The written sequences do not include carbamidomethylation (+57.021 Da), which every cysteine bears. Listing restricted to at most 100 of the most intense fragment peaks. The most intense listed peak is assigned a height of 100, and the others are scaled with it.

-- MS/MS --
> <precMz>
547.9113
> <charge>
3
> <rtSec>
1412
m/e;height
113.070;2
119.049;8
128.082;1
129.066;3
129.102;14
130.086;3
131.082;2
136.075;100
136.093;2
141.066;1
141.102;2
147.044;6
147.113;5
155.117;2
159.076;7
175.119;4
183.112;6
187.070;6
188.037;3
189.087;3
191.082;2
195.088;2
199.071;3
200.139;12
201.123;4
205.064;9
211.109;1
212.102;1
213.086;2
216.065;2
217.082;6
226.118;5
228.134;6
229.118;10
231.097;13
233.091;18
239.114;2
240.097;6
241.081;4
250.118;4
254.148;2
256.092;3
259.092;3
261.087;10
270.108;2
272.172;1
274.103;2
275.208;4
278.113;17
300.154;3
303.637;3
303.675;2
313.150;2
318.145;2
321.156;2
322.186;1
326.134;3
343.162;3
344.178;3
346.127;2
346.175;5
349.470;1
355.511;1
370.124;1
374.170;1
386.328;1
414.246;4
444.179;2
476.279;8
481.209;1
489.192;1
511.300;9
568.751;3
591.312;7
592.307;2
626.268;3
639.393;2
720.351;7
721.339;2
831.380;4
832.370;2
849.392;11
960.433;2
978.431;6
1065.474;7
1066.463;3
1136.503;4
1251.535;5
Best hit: YNLDASEEEDSNKK 0.99
Modified residues: none; Calculated mass: 1640.7166 Da; Intensity explained: 69%; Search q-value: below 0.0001; From protein: Zinc finger Ran-binding domain-containing protein 2 (ZRANB2, O95218); Position in protein: 183-196; Observed mass: 1640.712 Da; Stretches of unproven order: Y1-N2, S11-N12
Peaks accounted for: y1 +K at 147.113; y2 +K at 275.208; y4 +SN at 476.279; y5 +D at 591.312; y6 +E at 720.351; y7 +E at 849.392; y8 +E at 978.431; y9 +S at 1065.474; y10 +A at 1136.503; y10^2 at 568.751; y11 +D at 1251.535; y11^2 at 626.268; b2 +YN at 278.113; y1-18 at 129.102; y1-17 at 130.086; y7-18 at 831.380; y7-17 at 832.370; y8-18 at 960.433; y8-17^2 at 481.209; b2-17 at 261.087; b3-17 at 374.170; b4-17 at 489.192; a2 at 250.118; int(AS-28) at 131.082; int(AS-18) at 141.066; int(AS) at 159.076; int(DA) at 187.070; int(SE-28) at 189.087; int(SE-18) at 199.071; int(NL-28) at 200.139; int(LD-28) at 201.123; int(SE) at 217.082; int(NL) at 228.134; int(LD) at 229.118; int(EE-28) at 231.097; int(EE-18) at 241.081; int(DAS-18) at 256.092; int(EE) at 259.092; int(DAS) at 274.103; int(LDA) at 300.154; int(NLD) at 343.162; immonium Y at 136.075

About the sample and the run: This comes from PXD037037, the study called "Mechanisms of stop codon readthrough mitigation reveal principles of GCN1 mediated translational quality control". Species listed for the study: Caenorhabditis elegans and Homo sapiens. Protein digestion was performed with trypsin. Instrument = Q Exactive HF; fragmentation = HCD.